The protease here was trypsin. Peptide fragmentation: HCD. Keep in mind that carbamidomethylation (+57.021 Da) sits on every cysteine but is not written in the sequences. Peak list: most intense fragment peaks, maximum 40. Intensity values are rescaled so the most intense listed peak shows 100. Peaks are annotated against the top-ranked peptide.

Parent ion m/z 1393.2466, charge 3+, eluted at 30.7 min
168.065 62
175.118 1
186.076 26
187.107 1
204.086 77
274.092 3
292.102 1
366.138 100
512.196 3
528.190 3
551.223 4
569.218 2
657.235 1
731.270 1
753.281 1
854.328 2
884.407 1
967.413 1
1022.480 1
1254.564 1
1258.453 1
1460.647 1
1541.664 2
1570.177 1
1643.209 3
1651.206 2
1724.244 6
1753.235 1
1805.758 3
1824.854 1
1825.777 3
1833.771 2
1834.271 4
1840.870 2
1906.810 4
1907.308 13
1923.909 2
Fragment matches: 175.12 [y1 +R], 551.22 [y4 +CSE], 753.28 [y6 +SD], 854.33 [y7 +T], 967.41 [y8 +L], 1254.56 [y11 +SSL], 168.07 [oxonium HexNAc-2H2O], 186.08 [oxonium HexNAc-H2O], 204.09 [oxonium HexNAc], 366.14 [oxonium HexHexNAc], 512.20 [oxonium HexHexNAcFuc], 528.19 [oxonium Hex2HexNAc], 1022.48 [Y1^2], 1840.87 [Y0]
Suggested sequence: YLPVNSSLLTSDCSER with an N-glycan of about 2337 Da, composition not settled (prob. 90%)